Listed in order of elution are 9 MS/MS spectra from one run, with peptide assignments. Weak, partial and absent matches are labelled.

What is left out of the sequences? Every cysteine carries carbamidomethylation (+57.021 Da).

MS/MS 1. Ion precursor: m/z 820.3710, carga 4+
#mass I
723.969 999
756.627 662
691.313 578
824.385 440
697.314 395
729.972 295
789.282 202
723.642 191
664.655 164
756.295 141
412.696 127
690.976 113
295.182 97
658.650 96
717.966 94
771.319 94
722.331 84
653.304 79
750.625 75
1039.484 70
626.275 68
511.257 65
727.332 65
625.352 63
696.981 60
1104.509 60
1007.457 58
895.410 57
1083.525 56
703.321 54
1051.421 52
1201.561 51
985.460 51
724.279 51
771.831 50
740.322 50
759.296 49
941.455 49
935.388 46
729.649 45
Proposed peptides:
* TK(+4.03)EYVSNDAAQS(+79.97)DDEEK(+4.03)LQSQPTDTDGGR(+6.02) (low)
* TK(+4.03)EYVSNDAAQSDDEEK(+4.03)LQS(+79.97)QPTDTDGGR(+6.02) (very low)
The site of the modification is ambiguous.
Peak identities for the leading candidate:
  295.182 y3
  412.696 y8(2+)
  511.257 y5
  625.352 b5
  727.332 y7
  824.385 y8
  941.455 b8
  985.460 y18-H3PO4(2+)
  1039.484 y10
  1083.525 b10

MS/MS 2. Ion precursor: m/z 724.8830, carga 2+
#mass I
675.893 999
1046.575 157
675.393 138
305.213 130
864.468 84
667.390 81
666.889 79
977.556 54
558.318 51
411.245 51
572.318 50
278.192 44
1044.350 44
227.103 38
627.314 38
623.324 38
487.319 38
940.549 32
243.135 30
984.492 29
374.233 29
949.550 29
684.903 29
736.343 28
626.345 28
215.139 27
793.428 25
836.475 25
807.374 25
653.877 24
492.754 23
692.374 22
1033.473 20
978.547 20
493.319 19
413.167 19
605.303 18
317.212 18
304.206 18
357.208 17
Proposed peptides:
* R(+6.02)FTPPSTALS(+79.97)PGK(+4.03) (very high)
Precursor mass error: +3.1 ppm
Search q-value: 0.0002
Order not fixed by the main ion series: R1-T3, P4-S6, P11-K13
Peak identities:
  305.213 y3
  374.233 y4-H3PO4
  411.245 b3
  487.319 y5-H3PO4
  572.318 b11-H3PO4(2+)
  675.893 precursor-H3PO4(2+)
  692.374 b6
  793.428 b7
  836.475 a8
  864.468 b8
  940.549 y10-H3PO4
  977.556 b9
  1046.575 b10-H3PO4

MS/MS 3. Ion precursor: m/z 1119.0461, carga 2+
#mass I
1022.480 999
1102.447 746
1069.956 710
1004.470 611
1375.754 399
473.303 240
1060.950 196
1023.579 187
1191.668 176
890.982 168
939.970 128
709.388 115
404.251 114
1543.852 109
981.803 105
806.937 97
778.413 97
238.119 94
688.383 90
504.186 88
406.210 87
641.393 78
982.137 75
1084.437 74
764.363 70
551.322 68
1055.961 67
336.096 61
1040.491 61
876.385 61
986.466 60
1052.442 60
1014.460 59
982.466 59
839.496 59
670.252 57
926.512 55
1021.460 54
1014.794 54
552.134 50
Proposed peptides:
* ESAAPAS(+79.97)PAPSPAPSPTPAPPQK(+4.03) (high)
Precursor mass error: +2.8 ppm
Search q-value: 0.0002
Order not fixed by the main ion series: E1-A4, P5-S7, P8-A9, P10-S11, P12-A13, P14-S15, P16-T17, P18-A19, P20-K23
Peak identities:
  336.096 internal PAS(+79.97)
  473.303 y4
  504.186 internal PAS(+79.97)PA
  641.393 y6
  688.383 y14(2+)
  764.363 b9-H3PO4
  806.937 y17-H3PO4(2+)
  839.496 y8
  890.982 y19-H3PO4(2+)
  939.970 y19(2+)
  1023.579 y10
  1191.668 y12
  1375.754 y14
  1543.852 y16

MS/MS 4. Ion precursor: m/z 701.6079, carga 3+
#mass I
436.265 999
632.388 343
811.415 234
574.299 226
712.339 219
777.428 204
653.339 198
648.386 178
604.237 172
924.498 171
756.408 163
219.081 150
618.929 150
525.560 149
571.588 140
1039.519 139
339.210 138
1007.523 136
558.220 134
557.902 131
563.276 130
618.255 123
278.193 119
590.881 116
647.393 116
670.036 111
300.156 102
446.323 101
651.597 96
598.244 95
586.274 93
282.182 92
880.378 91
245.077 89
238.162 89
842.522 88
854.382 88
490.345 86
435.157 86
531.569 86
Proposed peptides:
* M(+15.99)ADTSS(+79.97)MDEDFESDYK(+4.03)K(+4.03) (low)
* M(+15.99)ADTS(+79.97)SMDEDFESDYK(+4.03)K(+4.03) (low)
The site of the modification is ambiguous.
Peak identities for the leading candidate:
  219.081 b2
  435.157 b4
  446.323 y3
  648.386 y5
  777.428 y6
  924.498 y7
  1039.519 y8

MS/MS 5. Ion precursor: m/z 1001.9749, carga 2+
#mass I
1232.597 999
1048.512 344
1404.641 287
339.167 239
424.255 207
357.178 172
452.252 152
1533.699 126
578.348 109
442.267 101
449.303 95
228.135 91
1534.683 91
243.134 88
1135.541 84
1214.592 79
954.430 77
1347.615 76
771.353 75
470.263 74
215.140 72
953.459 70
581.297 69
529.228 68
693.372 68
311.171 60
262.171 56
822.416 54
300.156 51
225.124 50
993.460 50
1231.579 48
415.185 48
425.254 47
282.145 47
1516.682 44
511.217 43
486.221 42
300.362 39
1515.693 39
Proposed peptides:
* ELGGLEGDPSPEEDEGIQK(+4.03) (very high)
Precursor mass error: +1.8 ppm
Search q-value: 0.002
Order not fixed by the main ion series: E1-L2, P11-E12, G16-K19
Peak identities:
  215.140 a2
  225.124 b2-H2O
  228.135 internal LGG
  243.134 b2
  262.171 y2-NH3
  282.145 b3-H2O
  300.156 b3
  339.167 b4-H2O
  357.178 b4
  415.185 internal LEGD
  442.267 a5
  449.303 y4
  452.252 b5-H2O
  470.263 b5
  578.348 y5
  581.297 b6-H2O
  693.372 y6
  771.353 b8
  822.416 y7
  993.460 precursor-NH3(2+)
  1048.512 y9
  1135.541 y10
  1214.592 y11-H2O
  1232.597 y11
  1347.615 y12
  1404.641 y13
  1533.699 y14

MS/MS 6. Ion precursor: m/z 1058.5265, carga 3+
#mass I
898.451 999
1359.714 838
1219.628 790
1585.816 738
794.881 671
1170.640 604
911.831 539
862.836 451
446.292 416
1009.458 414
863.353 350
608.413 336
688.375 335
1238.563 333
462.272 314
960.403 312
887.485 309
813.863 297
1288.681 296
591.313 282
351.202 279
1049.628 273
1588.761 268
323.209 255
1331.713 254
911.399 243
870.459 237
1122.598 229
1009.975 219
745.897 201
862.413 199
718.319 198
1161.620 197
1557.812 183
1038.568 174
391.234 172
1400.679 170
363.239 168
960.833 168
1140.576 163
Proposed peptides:
* YGGSVGSQPPPVAPEPGPVPSS(+79.97)PSQEPPTK(+4.03)R(+6.02) (very low)
* YGGSVGSQPPPVAPEPGPVPSSPS(+79.97)QEPPTK(+4.03)R(+6.02) (very low)
* YGGSVGSQPPPVAPEPGPVPS(+79.97)SPSQEPPTK(+4.03)R(+6.02) (very low)
The site of the modification is ambiguous.
Peak identities for the leading candidate:
  608.413 y5
  718.319 b8-H2O
  1009.458 b11-H2O
  1170.640 y23-H3PO4(2+)
  1219.628 y23(2+)
  1400.679 y12

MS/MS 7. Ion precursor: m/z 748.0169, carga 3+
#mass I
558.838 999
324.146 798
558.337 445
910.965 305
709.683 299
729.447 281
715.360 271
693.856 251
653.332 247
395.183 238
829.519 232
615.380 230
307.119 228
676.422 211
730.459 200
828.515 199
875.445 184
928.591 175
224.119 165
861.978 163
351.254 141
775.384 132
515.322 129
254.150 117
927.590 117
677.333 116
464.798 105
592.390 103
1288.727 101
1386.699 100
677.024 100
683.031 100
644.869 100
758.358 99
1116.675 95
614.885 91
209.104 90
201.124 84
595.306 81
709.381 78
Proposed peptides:
* WHASLYPASGR(+6.02)S(+79.97)S(+79.97)PVESLK(+4.03) (low)
* WHASLYPAS(+79.97)GR(+6.02)SS(+79.97)PVESLK(+4.03) (low)
* WHASLYPAS(+79.97)GR(+6.02)S(+79.97)SPVESLK(+4.03) (very low)
The site of the modification is ambiguous.
Peak identities for the leading candidate:
  324.146 b2
  351.254 y3
  395.183 b3
  595.306 b5
  676.422 y6
  693.856 y13-H3PO4(2+)
  715.360 precursor-H3PO4(3+)
  758.358 b6
  775.384 y14-H3PO4(2+)
  875.445 y16-H3PO4(2+)
  910.965 y17-H3PO4(2+)
  1386.699 y13-H3PO4

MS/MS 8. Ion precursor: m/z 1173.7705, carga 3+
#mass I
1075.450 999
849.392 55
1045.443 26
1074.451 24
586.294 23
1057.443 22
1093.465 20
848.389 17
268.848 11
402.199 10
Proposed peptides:
* ELHENVLDKELEENDS(+79.97)ENS(+79.97)EFEDDGS(+79.97)EK (low)
Peak identities:
  402.199 y4-H3PO4

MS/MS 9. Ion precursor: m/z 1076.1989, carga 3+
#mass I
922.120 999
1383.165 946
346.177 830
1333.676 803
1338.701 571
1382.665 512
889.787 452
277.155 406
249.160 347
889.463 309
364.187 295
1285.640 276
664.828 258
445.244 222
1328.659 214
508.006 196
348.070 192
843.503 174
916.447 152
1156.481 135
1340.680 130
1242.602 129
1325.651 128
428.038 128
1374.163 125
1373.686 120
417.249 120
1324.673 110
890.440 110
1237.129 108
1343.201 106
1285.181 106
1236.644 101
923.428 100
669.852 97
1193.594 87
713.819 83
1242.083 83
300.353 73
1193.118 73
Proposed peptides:
* YLSVPPSPNISTSESR(+6.02)S(+79.97)PPEGDTTLFLSR(+6.02) (low)
* YLSVPPSPNISTSES(+79.97)R(+6.02)SPPEGDTTLFLSR(+6.02) (very low)
* YLSVPPSPNISTS(+79.97)ESR(+6.02)SPPEGDTTLFLSR(+6.02) (very low)
* YLSVPPSPNIS(+79.97)TSESR(+6.02)SPPEGDTTLFLSR(+6.02) (very low)
The site of the modification is ambiguous.
Peak identities for the leading candidate:
  249.160 a2
  277.155 b2
  346.177 b3-H2O
  364.187 b3
  445.244 b4-H2O
  669.852 y12(2+)
  843.503 y7
  1193.118 y22-H3PO4(2+)
  1333.676 y25-H3PO4(2+)
  1338.701 y12
  1374.163 y25-NH3(2+)
  1382.665 y25(2+)
  1383.165 y25(2+) M+1

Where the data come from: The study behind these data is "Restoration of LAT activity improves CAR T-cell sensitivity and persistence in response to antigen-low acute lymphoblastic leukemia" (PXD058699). Taxonomy: Homo sapiens. Experimental condition: strain: Jurkat (CD22BBz CAR clone) co-incubated with NALM6; material: cells; time: 15 min co-incubation; extract: phosphopeptides (TiO2 and Fe-NTA enrichment); fraction: high pH fraction 6. Digest: trypsin. Mass spectrometer: Q Exactive HF-X. Fragmentation method: HCD.